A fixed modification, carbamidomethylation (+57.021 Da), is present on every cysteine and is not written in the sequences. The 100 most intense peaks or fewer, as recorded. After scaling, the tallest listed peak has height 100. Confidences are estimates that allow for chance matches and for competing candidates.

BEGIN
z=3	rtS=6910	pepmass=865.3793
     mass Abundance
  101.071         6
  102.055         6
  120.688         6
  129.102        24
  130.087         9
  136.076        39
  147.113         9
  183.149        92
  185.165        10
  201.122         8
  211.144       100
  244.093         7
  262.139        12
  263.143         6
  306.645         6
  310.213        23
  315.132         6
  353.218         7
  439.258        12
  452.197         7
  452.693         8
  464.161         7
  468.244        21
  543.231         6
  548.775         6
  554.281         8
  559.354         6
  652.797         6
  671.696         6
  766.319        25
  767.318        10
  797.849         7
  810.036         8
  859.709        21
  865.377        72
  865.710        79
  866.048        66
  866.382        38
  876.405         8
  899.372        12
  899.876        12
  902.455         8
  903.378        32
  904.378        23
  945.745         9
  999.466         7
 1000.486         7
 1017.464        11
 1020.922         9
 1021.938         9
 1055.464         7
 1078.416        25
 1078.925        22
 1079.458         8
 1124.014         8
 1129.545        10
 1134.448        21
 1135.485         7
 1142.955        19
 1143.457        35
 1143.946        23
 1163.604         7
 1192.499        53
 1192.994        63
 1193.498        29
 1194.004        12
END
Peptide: PLVEDNEEESCYILHSSSNEDK
ID confidence: almost certain
Not ruled out: none in contention
Formula: C107H164N28O45S; Calculated mass: 2593.1126 Da; Cleavages seen: 11 of 21; Protein match: InaD-like protein (PATJ, Q8NI35); Protein positions: 772-793
Fragment annotation: imm E at 102.055; y_1-H2O at 129.102; y_1-NH3 at 130.087; imm Y at 136.076; y_1 at 147.113; a_2 at 183.149; b_2 at 211.144; internal NE at 244.093; y_2 at 262.139; b_3 at 310.213; b_4 at 439.258; y_8++ at 452.197; b_5 at 554.281; y_7 at 766.319; y_7 iso1 at 767.318; parent-NH3+++ at 859.709; parent+++ at 865.377; parent+++ iso1 at 865.710; parent+++ iso2 at 866.048; parent+++ iso3 at 866.382; y_15++ at 899.372; y_15++ iso1 at 899.876; y_8 at 903.378; y_8 iso1 at 904.378; y_17++ at 1020.922; b_9 at 1055.464; y_10 at 1129.545; y_19-NH3++ at 1134.448; y_19++ at 1142.955; y_19++ iso1 at 1143.457; y_20++ at 1192.499; y_20++ iso1 at 1192.994; y_20++ iso2 at 1193.498; y_20++ iso3 at 1194.004

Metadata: Species: Homo sapiens. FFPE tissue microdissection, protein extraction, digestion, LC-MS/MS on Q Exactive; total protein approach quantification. The sample: material: colorectal tissue, microdissected cells (FFPE); clinical group: cancer. Digestion enzyme: trypsin. Fragmentation was done with HCD.